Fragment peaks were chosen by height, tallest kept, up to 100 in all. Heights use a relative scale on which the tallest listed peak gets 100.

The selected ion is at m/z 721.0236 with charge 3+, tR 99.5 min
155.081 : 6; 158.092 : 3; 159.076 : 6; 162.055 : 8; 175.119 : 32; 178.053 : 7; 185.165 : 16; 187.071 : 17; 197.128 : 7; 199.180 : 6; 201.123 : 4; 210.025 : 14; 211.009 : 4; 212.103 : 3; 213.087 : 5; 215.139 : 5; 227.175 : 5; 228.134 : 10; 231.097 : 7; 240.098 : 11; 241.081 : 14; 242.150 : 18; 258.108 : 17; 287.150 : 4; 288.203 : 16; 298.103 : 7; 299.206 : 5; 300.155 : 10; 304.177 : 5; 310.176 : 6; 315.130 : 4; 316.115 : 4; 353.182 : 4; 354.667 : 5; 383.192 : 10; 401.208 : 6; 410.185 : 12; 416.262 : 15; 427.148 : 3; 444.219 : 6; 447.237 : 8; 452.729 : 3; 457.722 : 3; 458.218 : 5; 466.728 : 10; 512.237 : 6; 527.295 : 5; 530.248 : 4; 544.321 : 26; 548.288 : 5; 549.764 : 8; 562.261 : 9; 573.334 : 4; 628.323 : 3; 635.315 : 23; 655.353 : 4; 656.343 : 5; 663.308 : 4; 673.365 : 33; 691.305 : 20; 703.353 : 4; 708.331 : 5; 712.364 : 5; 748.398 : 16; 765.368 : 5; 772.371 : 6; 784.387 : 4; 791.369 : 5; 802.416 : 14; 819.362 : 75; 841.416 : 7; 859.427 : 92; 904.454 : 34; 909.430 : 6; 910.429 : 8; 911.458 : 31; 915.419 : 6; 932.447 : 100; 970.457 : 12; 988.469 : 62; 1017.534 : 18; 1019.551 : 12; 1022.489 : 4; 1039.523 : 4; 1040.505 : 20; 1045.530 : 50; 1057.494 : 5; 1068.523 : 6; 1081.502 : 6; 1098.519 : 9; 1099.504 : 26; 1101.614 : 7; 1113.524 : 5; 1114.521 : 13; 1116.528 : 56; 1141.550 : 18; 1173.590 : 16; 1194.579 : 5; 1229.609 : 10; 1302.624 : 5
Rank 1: FREEEQLLQEGEEQQLR, 99%
Chemical formula: C91H145N27O34 | Calculated mass: 2160.0447 Da | Precursor error: +2.0 ppm | Explained intensity: 67% | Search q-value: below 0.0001 | Protein: Trichohyalin (TCHH, Q07283) | Species: Homo sapiens | Measured neutral mass: 2160.049 Da
Peaks accounted for:
158.092 → y_1-17
159.076 → internal EG-28
175.119 → y_1
187.071 → internal EG
199.180 → internal LL-28
227.175 → internal LL
240.098 → internal EQ-18
242.150 → internal QL
258.108 → internal EQ
287.150 → b_2-17
288.203 → y_2
298.103 → internal EGE-18
304.177 → b_2
315.130 → internal QEG
316.115 → internal EGE
410.185 → b_6(2+)
416.262 → y_3
457.722 → b_7-18(2+)
458.218 → b_7-17(2+)
466.728 → b_7(2+)
527.295 → y_4-17
544.321 → y_4
549.764 → y_9-18(2+)
562.261 → b_4
655.353 → y_5-18
663.308 → a_5
673.365 → y_5
691.305 → b_5
784.387 → y_6-18
791.369 → a_6
819.362 → b_6
841.416 → y_7-18
859.427 → y_7
904.454 → a_7
915.419 → b_7-17
932.447 → b_7
970.457 → y_8-18
988.469 → y_8
1017.534 → a_8
1045.530 → b_8
1098.519 → y_9-18
1099.504 → y_9-17
1116.528 → y_9
1173.590 → b_9
1229.609 → y_10
1302.624 → b_10

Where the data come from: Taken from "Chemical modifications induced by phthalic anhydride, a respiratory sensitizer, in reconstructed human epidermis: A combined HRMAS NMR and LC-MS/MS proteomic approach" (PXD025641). In terms of species, the sample is from Homo sapiens. Proteins were proteolysed with trypsin. MS used: Q Exactive HF.